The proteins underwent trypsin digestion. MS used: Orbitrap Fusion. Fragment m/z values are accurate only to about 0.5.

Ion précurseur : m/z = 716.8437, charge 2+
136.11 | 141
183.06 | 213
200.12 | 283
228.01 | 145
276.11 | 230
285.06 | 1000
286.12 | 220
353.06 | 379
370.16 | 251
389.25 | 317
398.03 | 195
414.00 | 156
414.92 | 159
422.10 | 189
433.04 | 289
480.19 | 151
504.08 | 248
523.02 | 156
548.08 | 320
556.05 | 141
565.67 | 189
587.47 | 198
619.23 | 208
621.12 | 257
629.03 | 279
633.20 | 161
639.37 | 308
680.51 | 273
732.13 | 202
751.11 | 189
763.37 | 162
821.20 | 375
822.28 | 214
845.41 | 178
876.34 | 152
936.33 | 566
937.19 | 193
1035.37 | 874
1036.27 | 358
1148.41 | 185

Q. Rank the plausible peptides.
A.
1. LGNIVDSDDDIEK	99%

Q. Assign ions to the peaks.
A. 285.06 b3+ | 1035.37 y9+ | 936.33 y8+ | 821.20 y7+ | 1036.27 y9+ iso1 | 389.25 y3+ | 370.16 a4+ | 504.08 y4+ | 276.11 y2+ | 822.28 y7+ iso1 | 619.23 y5+ | 398.03 b4+ | 937.19 y8+ iso1 | 565.67 y10-H2O++ | 1148.41 y10+ | 480.19 b5-NH3+

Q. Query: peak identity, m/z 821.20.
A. Ion y7+ is the peak at m/z 821.20: the last 7 residues (SDDDIEK), charge 1+.

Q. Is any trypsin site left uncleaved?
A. Missed cleavages: none.

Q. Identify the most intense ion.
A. You are looking at b3+ at m/z 285.06, which corresponds to the first 3 residues (LGN), charge 1+.

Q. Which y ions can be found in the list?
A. y2, y3, y4, y5, y7, y8, y9 and y10.